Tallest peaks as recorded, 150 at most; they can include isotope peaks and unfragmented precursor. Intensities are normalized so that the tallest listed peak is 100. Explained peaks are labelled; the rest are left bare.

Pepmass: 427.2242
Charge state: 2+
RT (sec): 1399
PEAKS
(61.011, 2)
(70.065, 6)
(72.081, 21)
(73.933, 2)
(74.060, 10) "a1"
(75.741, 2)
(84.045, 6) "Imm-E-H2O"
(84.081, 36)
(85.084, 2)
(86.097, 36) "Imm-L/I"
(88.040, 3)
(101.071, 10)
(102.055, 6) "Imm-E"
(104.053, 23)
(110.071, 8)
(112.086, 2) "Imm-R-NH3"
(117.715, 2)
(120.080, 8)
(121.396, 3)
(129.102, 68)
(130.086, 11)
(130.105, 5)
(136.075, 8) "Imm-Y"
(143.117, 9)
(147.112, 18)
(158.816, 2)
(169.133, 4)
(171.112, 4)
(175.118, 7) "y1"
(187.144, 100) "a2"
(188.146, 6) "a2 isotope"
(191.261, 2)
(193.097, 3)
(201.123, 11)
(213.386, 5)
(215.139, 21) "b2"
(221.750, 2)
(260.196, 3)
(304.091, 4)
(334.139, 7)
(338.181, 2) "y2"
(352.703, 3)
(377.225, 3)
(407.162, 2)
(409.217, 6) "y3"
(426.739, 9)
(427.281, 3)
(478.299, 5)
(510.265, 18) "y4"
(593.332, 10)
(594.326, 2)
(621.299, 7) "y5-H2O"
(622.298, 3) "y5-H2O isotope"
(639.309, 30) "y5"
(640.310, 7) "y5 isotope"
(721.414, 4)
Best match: TLETAYR (99%)
Modifications: none
Formula: C37H60N10O13
Backbone bonds with an ion: 5 of 6
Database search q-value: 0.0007
Neutral mass: 852.434 Da
Order not fixed by the main ion series: T1-L2

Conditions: Origin (species): Maribacter sp. MAR_2009_72. Conditions of this sample: strain: MAR_2009_72 (DSM 29384); material: cells; medium: HaHa_100V with 0.3 g/L casamino acids; treatment: galactose; dose: 2 g/L; time: harvest at OD600 0.25. The proteins were cleaved with trypsin. Fragmentation was carried out by HCD, with Q Exactive HF as the instrument.